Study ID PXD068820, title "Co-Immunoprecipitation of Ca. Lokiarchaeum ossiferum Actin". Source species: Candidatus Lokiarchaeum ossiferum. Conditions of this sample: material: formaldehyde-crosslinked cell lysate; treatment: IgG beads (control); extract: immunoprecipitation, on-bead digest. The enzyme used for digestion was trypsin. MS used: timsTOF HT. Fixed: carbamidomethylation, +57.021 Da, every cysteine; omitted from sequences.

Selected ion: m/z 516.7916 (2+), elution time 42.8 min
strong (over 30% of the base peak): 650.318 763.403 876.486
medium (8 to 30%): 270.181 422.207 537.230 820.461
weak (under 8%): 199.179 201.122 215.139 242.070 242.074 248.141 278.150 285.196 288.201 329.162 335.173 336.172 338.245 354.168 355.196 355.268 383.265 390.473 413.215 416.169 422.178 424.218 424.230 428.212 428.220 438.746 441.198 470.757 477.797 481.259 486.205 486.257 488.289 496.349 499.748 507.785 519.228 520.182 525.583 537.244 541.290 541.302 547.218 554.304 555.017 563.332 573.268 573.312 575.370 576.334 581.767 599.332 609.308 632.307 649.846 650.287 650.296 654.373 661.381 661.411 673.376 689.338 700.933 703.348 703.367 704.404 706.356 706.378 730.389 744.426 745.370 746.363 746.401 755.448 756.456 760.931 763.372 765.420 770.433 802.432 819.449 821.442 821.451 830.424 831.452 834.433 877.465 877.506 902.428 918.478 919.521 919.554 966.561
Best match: GVLLIDSGMK
Confidence: very strong, 99%
Mods: none
Elemental formula: C45H81N11O14S
Precursor error: +0.1 ppm
Matched intensity: 61%
Cleavages seen: 7 of 9
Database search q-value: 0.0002
Residues the ladder does not order: G1-V2, M9-K10
Fragment annotation: 270.181 (b(3)+); 278.150 (y(2)+); 335.173 (y(3)+); 355.268 (a(4)+); 383.265 (b(4)+); 422.207 (y(4)+); 438.746 (y(8)++); 496.349 (b(5)+); 507.785 (precursor-H2O++); 519.228 (y(5)-H2O+); 537.230 (y(5)+); 632.307 (y(6)-H2O+); 650.318 (y(6)+); 763.403 (y(7)+); 876.486 (y(8)+)